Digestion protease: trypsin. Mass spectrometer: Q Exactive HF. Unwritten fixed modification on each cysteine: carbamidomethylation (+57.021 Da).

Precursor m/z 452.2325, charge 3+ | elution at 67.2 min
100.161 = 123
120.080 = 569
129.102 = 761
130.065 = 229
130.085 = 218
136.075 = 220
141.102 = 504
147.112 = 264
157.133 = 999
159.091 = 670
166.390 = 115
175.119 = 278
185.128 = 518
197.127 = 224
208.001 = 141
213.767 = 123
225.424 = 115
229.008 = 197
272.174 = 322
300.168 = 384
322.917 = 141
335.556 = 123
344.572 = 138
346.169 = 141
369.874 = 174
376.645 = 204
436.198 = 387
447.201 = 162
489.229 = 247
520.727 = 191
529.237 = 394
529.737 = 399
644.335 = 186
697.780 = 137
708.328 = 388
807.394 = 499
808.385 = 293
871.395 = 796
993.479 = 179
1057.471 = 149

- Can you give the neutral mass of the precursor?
  1353.676 Da, calculated as (m/z − 1.00728) × 3.

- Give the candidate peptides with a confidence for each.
  LALWYEEM(ox)KR (high)

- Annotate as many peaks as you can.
    157.133 a_2
  871.395 y_6
  159.091 imm. W
  185.128 b_2
  807.394 y_6-CH4SO
  529.737 y_7++ isotope
  529.237 y_7++
  708.328 y_5
  436.198 y_6++
  300.168 internal LW
  272.174 internal LW-CO
  175.119 y_1
  136.075 imm. Y
  520.727 y_7-NH3++
  644.335 y_5-CH4SO
  993.479 y_7-CH4SO
  1057.471 y_7